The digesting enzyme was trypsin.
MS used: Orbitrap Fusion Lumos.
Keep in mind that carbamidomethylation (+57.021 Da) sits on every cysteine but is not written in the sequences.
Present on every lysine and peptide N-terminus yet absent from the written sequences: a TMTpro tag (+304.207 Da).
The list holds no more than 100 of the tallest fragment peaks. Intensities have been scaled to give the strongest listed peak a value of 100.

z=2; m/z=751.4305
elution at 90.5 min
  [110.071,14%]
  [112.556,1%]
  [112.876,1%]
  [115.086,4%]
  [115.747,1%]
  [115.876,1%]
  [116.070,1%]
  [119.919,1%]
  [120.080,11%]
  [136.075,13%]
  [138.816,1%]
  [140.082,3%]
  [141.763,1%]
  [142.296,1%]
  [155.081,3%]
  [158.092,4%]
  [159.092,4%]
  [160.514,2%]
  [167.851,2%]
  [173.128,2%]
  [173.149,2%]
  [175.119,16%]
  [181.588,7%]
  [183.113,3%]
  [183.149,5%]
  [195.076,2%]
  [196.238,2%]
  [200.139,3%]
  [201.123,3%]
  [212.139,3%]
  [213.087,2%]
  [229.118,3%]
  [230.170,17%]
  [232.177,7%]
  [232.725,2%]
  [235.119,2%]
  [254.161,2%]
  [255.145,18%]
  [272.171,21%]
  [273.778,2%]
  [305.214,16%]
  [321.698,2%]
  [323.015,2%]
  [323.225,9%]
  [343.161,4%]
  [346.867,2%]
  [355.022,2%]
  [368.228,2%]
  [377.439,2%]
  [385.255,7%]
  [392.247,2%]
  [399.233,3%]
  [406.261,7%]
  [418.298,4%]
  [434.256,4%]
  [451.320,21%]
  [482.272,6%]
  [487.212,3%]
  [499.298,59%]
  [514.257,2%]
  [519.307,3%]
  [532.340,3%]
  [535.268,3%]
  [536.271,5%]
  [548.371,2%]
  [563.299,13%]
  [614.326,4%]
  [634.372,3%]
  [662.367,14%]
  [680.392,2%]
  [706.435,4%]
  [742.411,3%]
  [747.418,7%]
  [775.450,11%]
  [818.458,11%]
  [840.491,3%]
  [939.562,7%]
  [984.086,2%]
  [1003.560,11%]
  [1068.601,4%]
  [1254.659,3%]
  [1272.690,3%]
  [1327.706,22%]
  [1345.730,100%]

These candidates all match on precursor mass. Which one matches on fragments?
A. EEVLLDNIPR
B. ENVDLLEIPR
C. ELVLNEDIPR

A
Looking at matched b and y ions, we get 13 for A, 5 for B and 5 for C.

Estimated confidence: 99%
Fragment assignments:
y1	175.119
y2	272.171
y3	385.255
y4	499.298
y5	614.326
y7	840.491
y8	939.562
y9	1068.601
b1	434.256
b2	563.299
b3	662.367
b4	775.450
b6	1003.560
y1-NH3	158.092
y2-H2O	254.161
y2-NH3	255.145
y3-NH3	368.228
y4-NH3	482.272
a1	406.261
a3	634.372
LDN internal	343.161
cleaved tag	305.214